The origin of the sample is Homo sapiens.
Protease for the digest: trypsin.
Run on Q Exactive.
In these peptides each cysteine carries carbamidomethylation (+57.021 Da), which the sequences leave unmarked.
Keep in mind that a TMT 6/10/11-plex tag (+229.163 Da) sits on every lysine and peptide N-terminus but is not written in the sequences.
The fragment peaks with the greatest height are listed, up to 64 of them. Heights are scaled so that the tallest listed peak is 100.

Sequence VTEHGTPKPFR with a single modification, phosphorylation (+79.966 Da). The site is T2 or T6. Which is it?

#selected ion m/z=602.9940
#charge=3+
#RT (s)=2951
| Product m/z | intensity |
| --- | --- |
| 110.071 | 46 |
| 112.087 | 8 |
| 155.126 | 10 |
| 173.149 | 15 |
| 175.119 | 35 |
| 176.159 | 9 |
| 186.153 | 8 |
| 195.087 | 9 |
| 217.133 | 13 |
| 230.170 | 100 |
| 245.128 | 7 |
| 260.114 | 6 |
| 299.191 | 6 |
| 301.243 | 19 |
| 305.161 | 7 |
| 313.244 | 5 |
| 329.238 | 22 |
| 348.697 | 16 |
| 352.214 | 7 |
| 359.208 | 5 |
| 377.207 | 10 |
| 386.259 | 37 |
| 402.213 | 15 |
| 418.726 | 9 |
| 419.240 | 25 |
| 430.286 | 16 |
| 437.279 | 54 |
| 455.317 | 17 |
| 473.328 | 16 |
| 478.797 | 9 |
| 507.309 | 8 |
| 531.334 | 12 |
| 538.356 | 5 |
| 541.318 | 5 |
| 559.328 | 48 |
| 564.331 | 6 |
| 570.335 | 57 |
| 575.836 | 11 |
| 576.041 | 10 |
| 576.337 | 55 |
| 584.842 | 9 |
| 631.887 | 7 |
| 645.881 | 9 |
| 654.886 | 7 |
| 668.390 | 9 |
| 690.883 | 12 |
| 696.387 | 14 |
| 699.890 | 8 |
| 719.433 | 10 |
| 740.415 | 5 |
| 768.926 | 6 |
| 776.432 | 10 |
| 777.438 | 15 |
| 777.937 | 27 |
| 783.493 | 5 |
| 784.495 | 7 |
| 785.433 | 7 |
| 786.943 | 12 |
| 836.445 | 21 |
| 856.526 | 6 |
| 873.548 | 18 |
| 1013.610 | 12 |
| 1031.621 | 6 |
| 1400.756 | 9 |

The modification must be on T6, not on T2, to fit b4 2+ at 348.697, b2 at 430.286 and b3 at 559.328. Result: site T6, VTEHGT(+79.97)PKPFR.

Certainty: secure
Matched peaks:
110.071: immonium H
112.087: immonium R-NH3
175.119: y1
195.087: int. HG
217.133: int. PF-CO
230.170: tag ion
245.128: int. PF
301.243: a1
305.161: y2-NH3
329.238: b1
348.697: b4 2+
377.207: b5 2+
402.213: y3-NH3
418.726: b6-H3PO4 2+
419.240: y3
430.286: b2
437.279: y5 2+
455.317: int. PK
478.797: y6-H3PO4 2+
507.309: y7-H3PO4 2+
531.334: a3
541.318: b3-H2O
559.328: b3
570.335: precursor-H3PO4 3+
575.836: y8-H3PO4 2+
645.881: b8-H3PO4 2+
668.390: a4
690.883: y10-H3PO4 2+
696.387: b4
836.445: b6-H3PO4
856.526: y5-NH3
873.548: y5
1013.610: y7-H3PO4